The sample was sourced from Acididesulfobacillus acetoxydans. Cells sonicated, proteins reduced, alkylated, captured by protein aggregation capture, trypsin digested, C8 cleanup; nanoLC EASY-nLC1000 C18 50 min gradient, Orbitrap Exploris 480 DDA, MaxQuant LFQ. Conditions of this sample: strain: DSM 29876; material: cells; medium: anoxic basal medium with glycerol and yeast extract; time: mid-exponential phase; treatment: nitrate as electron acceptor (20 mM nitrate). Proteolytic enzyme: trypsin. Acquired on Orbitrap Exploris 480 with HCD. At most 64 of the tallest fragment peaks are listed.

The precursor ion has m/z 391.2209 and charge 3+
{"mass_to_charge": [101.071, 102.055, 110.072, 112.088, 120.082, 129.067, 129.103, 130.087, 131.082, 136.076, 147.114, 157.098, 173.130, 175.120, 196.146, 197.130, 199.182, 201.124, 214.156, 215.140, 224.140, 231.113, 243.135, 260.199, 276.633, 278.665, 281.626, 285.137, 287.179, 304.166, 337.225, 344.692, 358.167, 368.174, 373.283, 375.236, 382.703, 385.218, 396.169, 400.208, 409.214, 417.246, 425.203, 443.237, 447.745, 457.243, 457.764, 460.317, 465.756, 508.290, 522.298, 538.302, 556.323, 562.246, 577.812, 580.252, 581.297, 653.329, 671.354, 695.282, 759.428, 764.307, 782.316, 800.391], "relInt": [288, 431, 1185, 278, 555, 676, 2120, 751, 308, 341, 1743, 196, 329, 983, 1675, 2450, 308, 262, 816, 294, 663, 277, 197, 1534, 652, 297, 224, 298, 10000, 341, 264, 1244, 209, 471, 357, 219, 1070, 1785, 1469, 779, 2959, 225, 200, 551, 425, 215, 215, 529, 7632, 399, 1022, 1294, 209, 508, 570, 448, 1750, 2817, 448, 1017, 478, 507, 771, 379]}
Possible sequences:
1. QILEDIRER [0.99]
Mods: none; Theoretical neutral mass: 1170.6357 Da; Mass error: +4.4 ppm; Explained intensity: 53%; Backbone bonds with an ion: 7 of 8; Protein: Acetolactate synthase (DEACI_2331, A0A8S0WP40)
Ions assigned: a1 at 101.07, Imm-E at 102.06, Imm-R-NH3 at 112.09, y1 at 175.12, a2 at 214.16, internal-LE-CO at 215.14, b2-H2O at 224.14, internal-LE at 243.14, y4-NH3^2 at 278.67, y4^2 at 287.18, y2 at 304.17, b3-H2O at 337.23, y5^2 at 344.69, p-H2O^3 at 385.22, y6-H2O^2 at 400.21, y6^2 at 409.21, y3-NH3 at 443.24, y7-NH3^2 at 457.24, y7^2 at 465.76, y8^2 at 522.30, y4-NH3 at 556.32, b5-H2O at 581.30, y5-NH3 at 671.35, y6-NH3 at 800.39